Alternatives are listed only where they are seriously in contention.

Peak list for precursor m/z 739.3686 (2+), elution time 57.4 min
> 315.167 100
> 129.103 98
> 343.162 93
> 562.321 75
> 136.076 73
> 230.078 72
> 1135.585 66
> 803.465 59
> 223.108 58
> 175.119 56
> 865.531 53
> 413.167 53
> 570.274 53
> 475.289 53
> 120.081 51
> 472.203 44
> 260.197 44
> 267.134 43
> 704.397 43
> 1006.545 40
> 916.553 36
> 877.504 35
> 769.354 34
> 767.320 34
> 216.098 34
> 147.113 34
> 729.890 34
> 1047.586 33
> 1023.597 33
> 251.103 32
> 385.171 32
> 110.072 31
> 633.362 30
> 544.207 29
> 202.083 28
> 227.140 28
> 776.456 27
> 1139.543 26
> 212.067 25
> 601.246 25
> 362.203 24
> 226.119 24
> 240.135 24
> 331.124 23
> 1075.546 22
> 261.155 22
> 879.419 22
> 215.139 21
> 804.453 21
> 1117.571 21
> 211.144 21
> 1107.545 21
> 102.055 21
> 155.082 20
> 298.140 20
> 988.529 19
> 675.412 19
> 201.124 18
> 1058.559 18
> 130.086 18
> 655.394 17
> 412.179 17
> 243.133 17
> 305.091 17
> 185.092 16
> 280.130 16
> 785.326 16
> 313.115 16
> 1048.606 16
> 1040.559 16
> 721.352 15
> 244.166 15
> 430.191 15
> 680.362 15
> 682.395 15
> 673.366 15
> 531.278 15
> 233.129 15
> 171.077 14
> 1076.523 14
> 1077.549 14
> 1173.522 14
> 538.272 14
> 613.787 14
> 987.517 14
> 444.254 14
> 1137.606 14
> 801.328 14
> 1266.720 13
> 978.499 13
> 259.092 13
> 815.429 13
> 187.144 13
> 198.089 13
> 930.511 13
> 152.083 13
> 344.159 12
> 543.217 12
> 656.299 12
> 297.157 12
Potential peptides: {"(+27.99)-SNIEETTISSQKI": "85%"}
Mods: formylation on the N-terminus; Error: -5.5 ppm; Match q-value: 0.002; Protein match: Alpha-internexin (INA, Q16352); Protein positions: 487-499; Taxon: Homo sapiens; Measured neutral mass: 1476.723 Da; Order taken from the database: S1-N2, S10-Q11, K12-I13
Peak annotations:
y2 260.20
y4 475.29
y5 562.32
y6 675.41
y7 776.46
y8 877.50
y9 1006.55
y10 1135.59
b2 230.08
b3 343.16
b4 472.20
b5 601.25
y9-H2O 988.53
y10-H2O 1117.57
b2-H2O 212.07
b7-H2O 785.33
a2 202.08
a3 315.17
Imm-E 102.06

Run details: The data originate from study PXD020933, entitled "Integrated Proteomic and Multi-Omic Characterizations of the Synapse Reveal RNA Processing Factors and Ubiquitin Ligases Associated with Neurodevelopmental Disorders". Organisms in this study: Homo sapiens and Mus musculus. The sample: strain: hiPSC-derived induced neurons; material: induced neurons; time: 3 weeks; extract: postsynaptic density fraction. The digest was prepared with trypsin. Peptides were fragmented with HCD and the spectra were recorded on Q Exactive.